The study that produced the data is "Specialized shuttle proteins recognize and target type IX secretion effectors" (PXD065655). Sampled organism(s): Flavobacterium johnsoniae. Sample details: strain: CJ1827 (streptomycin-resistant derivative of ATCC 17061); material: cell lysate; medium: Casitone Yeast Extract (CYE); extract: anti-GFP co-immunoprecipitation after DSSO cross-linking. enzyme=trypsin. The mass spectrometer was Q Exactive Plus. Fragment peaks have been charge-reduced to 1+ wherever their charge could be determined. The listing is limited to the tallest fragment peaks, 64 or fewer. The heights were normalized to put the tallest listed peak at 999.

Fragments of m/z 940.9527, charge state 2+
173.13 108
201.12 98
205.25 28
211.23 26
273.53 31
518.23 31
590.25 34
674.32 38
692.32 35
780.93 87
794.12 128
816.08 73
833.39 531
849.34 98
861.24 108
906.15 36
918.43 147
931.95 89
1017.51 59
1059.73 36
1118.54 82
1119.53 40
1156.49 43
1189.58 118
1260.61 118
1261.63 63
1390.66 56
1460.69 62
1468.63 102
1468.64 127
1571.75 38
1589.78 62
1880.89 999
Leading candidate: KYEAEAATVTEAVNGD(+57.02)R (35%)
Measured neutral mass: 1879.891 Da
Labelled peaks:
  1880.89 p
  918.43 y8
  1260.61 y12
  1189.58 y11
  931.95 p-H2O++
  1118.54 y10
  1460.69 y14
  1017.51 y9
  674.32 b6-H2O
  1571.75 y15-H2O
  692.32 b6
  518.23 y4